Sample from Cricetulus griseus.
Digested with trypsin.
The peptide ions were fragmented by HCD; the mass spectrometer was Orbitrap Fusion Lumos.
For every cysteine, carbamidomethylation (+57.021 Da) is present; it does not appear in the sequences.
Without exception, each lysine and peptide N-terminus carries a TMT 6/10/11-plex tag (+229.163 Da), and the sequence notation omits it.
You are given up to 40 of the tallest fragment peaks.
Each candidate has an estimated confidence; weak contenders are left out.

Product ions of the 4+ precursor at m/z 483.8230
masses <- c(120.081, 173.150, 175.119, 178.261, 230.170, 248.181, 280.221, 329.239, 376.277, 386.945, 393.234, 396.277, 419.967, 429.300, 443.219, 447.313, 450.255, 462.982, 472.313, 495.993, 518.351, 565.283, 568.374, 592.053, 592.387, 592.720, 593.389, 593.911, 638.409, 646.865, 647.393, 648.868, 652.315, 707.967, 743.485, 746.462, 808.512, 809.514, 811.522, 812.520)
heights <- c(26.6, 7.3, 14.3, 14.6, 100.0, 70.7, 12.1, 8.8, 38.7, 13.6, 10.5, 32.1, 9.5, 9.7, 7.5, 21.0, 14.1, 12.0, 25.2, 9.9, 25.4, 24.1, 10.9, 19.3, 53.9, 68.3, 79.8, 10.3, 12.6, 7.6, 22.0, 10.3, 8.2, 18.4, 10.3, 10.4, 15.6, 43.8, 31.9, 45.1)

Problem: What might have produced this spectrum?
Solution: KLKEVEAAK (prob. 99%)

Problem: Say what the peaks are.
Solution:
whole tag 230.17
y1+ 376.28
b4+++ 396.28
b5+++ 429.30
y2+ 447.31
b6+++ 472.31
b7+++ 495.99
y3+ 518.35
b4++ 593.91
y4+ 647.39
b6++ 707.97
b7++ 743.49
y5+ 746.46

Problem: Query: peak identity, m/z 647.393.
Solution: The peak at m/z 647.393 is y4+: the last 4 residues (EAAK), charge 1+.

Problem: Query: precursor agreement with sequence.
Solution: The m/z should be 483.8220 in theory, so the error is +2.0 ppm.